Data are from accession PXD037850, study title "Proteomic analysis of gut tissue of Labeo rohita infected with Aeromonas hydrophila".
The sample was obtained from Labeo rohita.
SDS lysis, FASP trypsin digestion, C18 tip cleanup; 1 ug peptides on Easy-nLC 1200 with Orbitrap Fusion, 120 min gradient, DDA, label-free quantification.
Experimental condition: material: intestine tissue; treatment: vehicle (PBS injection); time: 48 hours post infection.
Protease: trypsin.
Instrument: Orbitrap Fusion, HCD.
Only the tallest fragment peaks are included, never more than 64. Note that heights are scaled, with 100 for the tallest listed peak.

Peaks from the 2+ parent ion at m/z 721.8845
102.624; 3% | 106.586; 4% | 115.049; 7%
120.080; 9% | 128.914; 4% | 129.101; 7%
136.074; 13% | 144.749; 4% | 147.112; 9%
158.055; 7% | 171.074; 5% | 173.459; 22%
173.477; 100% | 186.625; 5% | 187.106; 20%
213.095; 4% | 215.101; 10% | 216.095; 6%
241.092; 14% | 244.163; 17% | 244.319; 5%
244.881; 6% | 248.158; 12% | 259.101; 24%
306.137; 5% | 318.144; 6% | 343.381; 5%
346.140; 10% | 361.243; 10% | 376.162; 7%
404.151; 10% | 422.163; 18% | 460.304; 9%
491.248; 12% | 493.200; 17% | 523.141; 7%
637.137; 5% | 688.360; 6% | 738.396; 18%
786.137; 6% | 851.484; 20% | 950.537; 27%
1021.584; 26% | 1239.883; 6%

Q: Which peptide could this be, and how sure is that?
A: (+43.01)-NTYAVLYDVITK
Chance of being right: 0.90

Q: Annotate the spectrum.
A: 129.101 (y(1)-H2O), 136.074 (immonium Y), 147.112 (y(1)), 158.055 (b(1)), 241.092 (b(2)-H2O), 248.158 (y(2)), 259.101 (b(2)), 361.243 (y(3)), 404.151 (b(3)-H2O), 422.163 (b(3)), 491.248 (int. VLYD), 493.200 (b(4)), 738.396 (y(6)), 851.484 (y(7)), 1021.584 (y(9))

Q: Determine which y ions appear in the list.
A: y1, y2, y3, y6, y7 and y9.

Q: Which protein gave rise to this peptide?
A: Proteasome activator complex subunit 1 (ROHU_020909, A0A498N022), residues 230 to 241 (other genes whose proteins hold it: 1).

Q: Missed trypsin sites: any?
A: Zero missed sites.